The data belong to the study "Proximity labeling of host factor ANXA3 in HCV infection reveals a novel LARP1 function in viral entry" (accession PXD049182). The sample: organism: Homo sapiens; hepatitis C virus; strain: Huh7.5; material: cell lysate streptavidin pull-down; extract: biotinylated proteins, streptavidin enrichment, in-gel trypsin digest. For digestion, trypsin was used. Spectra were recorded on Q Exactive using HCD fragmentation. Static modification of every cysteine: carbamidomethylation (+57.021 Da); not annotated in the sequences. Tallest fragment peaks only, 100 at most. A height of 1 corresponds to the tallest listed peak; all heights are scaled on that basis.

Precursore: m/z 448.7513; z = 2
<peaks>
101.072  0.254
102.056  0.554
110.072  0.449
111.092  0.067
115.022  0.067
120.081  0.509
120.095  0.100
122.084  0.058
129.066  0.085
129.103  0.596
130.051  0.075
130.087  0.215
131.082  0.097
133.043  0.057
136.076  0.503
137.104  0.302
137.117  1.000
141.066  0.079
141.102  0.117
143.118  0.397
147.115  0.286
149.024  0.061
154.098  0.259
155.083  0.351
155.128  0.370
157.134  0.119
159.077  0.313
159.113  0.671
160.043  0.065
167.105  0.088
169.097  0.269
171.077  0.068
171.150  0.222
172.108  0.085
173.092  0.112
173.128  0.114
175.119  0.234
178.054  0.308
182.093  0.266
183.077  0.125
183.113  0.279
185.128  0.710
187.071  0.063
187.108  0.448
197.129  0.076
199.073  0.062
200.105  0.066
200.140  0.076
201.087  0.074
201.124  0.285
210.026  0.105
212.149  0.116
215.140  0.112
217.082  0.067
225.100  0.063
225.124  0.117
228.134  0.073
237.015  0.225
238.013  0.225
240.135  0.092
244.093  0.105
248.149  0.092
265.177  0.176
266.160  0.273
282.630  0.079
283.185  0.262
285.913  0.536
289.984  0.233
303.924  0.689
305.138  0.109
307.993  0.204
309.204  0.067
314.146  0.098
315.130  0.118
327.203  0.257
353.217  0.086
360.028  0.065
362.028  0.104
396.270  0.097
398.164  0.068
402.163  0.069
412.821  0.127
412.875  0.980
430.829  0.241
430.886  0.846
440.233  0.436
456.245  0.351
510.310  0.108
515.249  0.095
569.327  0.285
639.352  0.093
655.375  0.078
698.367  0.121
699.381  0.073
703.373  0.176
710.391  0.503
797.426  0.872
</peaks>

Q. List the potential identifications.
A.
1. VSAENLQK[+8.0142] (confidence 99%)

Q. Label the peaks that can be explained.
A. 155.13 is y(1) | 283.19 is y(2) | 396.27 is y(3) | 510.31 is y(4) | 639.35 is y(5) | 710.39 is y(6) | 797.43 is y(7) | 187.11 is b(2) | 137.12 is y(1)-H2O | 265.18 is y(2)-H2O | 266.16 is y(2)-NH3 | 169.10 is b(2)-H2O | 240.14 is b(3)-H2O | 159.11 is a(2) | 440.23 is precursor-NH3^2 | 101.07 is Q immonium | 102.06 is E immonium

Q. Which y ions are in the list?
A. y1, y2, y3, y4, y5, y6 and y7.